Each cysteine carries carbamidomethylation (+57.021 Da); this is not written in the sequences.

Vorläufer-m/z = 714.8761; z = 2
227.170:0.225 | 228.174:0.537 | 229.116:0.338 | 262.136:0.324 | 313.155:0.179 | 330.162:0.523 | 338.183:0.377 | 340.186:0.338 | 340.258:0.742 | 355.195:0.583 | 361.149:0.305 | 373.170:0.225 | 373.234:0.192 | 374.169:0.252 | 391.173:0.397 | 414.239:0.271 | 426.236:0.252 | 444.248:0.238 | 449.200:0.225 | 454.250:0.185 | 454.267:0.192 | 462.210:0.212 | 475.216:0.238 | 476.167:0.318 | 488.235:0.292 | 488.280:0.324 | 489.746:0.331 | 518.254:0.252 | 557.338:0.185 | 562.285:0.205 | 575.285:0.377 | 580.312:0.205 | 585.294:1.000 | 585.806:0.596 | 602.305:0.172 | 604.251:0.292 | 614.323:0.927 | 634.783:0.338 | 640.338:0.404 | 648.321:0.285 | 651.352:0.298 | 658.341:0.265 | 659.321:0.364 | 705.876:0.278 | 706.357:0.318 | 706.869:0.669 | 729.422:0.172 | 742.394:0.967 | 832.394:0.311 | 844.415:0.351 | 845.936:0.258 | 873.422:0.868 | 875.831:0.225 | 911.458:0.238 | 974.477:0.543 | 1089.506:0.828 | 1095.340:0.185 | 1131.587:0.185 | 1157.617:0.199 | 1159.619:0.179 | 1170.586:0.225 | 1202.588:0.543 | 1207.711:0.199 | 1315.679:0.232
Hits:
* ILLDTMQYLYR - 99%
Molecular formula: C66H105N15O18S | Precursor error: -7.4 ppm | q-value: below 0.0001 | Order taken from the database: Y8-L9, Y10-R11
Peak annotations: y2 at 338.183, y4 at 614.323, y5 at 742.394, y6 at 873.422, y7 at 974.477, y8 at 1089.506, y9 at 1202.588, y10 at 1315.679, y10 2+ at 658.341, b3 at 340.258, p-H2O 2+ at 705.876

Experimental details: The proteins were cleaved with trypsin.